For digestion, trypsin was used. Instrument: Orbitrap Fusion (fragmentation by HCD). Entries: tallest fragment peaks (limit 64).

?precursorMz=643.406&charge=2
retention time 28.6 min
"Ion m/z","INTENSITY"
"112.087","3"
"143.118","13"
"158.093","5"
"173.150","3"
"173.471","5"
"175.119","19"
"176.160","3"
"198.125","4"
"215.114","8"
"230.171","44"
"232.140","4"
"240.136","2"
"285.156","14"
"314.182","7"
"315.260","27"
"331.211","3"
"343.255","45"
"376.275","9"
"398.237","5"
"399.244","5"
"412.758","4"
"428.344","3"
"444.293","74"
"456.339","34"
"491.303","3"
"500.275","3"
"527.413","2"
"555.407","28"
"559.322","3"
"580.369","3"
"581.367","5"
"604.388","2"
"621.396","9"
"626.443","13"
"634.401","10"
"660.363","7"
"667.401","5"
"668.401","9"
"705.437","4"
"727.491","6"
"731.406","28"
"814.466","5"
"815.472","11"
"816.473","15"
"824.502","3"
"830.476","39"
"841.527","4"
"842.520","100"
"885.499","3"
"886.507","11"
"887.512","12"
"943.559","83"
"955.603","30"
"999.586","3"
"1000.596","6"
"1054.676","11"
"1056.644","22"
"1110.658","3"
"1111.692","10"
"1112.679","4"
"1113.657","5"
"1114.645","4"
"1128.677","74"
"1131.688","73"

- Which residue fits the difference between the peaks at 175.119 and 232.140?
  The peaks are 57.021 apart, matching glycine (G) with residue mass 57.021.

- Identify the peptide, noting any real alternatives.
  1) (tmt)-ILVATDLVGR - secure, 99%

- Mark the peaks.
  175.12 [y(1)], 232.14 [y(2)], 331.21 [y(3)], 444.29 [y(4)], 559.32 [y(5)], 660.36 [y(6)], 731.41 [y(7)], 830.48 [y(8)], 943.56 [y(9)], 343.26 [b(1)], 456.34 [b(2)], 555.41 [b(3)], 626.44 [b(4)], 727.49 [b(5)], 842.52 [b(6)], 955.60 [b(7)], 1054.68 [b(8)], 1111.69 [b(9)], 158.09 [y(1)-NH3], 215.11 [y(2)-NH3], 314.18 [y(3)-NH3], 824.50 [b(6)-H2O], 315.26 [a(1)], 428.34 [a(2)], 527.41 [a(3)], 634.40 [prec-H2O^2], 112.09 [imm(R-NH3)], 230.17 [whole tag]

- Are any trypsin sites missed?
  No missed cleavages.

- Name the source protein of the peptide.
  RNA helicase (CHLRE_17g719000v5, A8JIJ1), residues 335 to 344.

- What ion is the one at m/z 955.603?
  m/z 955.603 is due to b(7), that is, the first 7 residues (ILVATDL), charge 1+.

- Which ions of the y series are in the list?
  y1, y2, y3, y4, y5, y6, y7, y8 and y9.